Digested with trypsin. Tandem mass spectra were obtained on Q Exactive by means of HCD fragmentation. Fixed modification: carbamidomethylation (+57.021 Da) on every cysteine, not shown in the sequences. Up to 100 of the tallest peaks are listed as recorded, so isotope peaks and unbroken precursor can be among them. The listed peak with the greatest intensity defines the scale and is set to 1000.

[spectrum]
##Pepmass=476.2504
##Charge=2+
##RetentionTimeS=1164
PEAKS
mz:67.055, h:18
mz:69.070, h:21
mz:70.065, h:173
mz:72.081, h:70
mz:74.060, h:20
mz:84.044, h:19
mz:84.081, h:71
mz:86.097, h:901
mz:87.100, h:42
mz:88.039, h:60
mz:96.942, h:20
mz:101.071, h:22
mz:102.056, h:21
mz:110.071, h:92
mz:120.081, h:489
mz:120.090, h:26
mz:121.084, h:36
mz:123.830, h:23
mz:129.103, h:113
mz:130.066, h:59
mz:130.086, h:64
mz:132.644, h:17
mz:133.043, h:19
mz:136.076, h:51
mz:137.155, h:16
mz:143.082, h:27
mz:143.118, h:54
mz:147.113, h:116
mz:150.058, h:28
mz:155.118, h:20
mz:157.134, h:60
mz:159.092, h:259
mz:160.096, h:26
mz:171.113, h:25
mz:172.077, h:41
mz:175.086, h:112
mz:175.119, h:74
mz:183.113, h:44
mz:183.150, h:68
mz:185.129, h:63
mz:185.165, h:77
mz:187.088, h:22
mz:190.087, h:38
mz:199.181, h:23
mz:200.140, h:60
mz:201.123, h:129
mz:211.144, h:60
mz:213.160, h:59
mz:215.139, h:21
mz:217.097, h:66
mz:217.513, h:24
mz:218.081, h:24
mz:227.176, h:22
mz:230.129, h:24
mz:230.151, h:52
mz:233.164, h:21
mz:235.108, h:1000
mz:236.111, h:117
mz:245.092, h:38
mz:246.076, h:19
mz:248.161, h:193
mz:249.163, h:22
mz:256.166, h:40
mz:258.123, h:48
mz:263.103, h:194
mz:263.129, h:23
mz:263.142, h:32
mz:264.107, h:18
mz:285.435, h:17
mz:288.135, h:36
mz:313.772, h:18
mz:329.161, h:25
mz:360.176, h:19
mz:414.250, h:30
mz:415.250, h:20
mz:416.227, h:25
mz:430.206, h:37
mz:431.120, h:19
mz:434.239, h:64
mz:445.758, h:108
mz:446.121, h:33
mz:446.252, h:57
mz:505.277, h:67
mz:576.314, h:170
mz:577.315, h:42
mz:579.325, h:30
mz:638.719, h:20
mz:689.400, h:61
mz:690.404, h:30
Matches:
1. DFIAAWTK, confident
Monoisotopic mass: 950.4862 Da
Precursor error: +0.1 ppm
Explained intensity: 68%
Cleavages seen: 6 of 7
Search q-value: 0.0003
What each peak is: {"147.113": "y1+", "248.161": "y2+", "434.239": "y3+", "505.277": "y4+", "576.314": "y5+", "689.400": "y6+", "263.103": "b2+", "129.103": "y1-H2O+", "130.086": "y1-NH3+", "230.151": "y2-H2O+", "416.227": "y3-H2O+", "245.092": "b2-H2O+", "88.039": "a1+", "235.108": "a2+", "143.082": "int(AA)", "157.134": "int(IA-CO)", "185.129": "int(IA)", "230.129": "int(AW-CO)", "256.166": "int(IAA)", "258.123": "int(AW)", "288.135": "int(WT)", "329.161": "int(AAW)", "430.206": "int(AAWT)", "74.060": "imm T", "84.081": "imm K-NH3", "86.097": "imm L/I", "120.081": "imm F", "159.092": "imm W", "87.100": "imm L/I 13C", "121.084": "imm F 13C", "160.096": "imm W 13C", "236.111": "a2+ 13C", "249.163": "y2+ 13C", "264.107": "b2+ 13C", "577.315": "y5+ 13C", "690.404": "y6+ 13C"}